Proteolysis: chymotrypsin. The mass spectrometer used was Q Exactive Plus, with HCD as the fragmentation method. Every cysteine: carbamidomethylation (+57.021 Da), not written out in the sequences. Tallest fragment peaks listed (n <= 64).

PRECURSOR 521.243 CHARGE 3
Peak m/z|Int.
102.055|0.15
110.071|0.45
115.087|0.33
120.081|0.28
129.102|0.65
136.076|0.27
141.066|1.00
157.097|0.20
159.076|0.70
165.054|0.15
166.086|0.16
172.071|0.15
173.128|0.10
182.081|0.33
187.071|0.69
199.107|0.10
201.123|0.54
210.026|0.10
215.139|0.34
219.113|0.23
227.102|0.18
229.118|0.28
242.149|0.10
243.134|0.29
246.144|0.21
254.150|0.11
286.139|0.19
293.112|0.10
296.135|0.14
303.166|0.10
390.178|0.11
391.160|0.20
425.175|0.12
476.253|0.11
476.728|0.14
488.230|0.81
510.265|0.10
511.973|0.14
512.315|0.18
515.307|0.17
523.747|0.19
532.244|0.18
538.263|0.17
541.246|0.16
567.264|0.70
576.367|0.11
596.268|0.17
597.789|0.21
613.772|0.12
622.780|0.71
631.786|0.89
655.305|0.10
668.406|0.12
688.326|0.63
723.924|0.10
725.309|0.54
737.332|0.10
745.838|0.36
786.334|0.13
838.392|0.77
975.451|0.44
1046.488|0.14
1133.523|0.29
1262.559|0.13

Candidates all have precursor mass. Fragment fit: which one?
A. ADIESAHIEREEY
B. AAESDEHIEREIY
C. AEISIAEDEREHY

Candidate A. Matches among the b and y ions: 15 for A, 2 for B and 2 for C.

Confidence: 0.99
Ion assignments:
| m/z | ion |
|---|---|
| 102.055 | imm E |
| 110.071 | imm H |
| 136.076 | imm Y |
| 159.076 | a2 |
| 182.081 | y1 |
| 187.071 | b2 |
| 201.123 | int. DI-CO |
| 215.139 | int. IE-CO |
| 229.118 | int. DI |
| 243.134 | int. IE |
| 293.112 | y2-H2O |
| 296.135 | int. SAH |
| 425.175 | int. ESAH |
| 488.230 | y7++ |
| 523.747 | y8++ |
| 567.264 | y9++ |
| 596.268 | y4 |
| 622.780 | y10-H2O++ |
| 631.786 | y10++ |
| 688.326 | y11++ |
| 725.309 | y5 |
| 737.332 | y12-NH3++ |
| 745.838 | y12++ |
| 838.392 | y6 |
| 975.451 | y7 |
| 1046.488 | y8 |
| 1133.523 | y9 |
| 1262.559 | y10 |